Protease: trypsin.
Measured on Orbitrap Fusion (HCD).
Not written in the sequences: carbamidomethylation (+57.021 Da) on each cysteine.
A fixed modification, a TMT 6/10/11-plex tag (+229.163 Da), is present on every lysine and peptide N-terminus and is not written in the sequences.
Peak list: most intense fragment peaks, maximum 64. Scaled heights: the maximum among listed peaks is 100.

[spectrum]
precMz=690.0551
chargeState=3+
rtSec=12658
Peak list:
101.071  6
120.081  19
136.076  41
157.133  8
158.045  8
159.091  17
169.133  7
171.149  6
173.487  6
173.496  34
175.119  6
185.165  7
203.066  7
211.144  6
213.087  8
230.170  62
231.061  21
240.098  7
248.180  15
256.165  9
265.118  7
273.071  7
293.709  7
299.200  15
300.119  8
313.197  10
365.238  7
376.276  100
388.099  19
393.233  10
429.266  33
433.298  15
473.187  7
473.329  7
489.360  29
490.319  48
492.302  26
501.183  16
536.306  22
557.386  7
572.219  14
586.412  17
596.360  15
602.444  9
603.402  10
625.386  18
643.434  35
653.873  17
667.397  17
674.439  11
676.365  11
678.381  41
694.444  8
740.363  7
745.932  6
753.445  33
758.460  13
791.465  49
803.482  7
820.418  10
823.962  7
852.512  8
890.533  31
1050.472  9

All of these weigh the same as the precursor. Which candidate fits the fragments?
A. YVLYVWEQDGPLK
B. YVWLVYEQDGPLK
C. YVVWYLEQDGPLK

Candidate B. Count the b and y ions that match: 8 for A, 11 for B and 8 for C.

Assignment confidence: 0.99
Annotated peaks: imm Q = 101.071 | imm Y = 136.076 | imm W = 159.091 | cleaved tag = 230.170 | y3^2+ = 293.709 | a1 = 365.238 | y1 = 376.276 | b1 = 393.233 | y2 = 489.360 | b2 = 492.302 | y3 = 586.412 | y4 = 643.434 | b3 = 678.381 | y5 = 758.460 | b4 = 791.465 | b5 = 890.533
Probable co-eluting peptide: AQPVQVAEGSEPDSFWEALGGK (4+), giving b2 = 429.266 | y2 = 433.298 | y3 = 490.319 | y4 = 603.402 | b4 = 625.386 | y5 = 674.439 | b5 = 753.445 | y6 = 803.482 | b6 = 852.512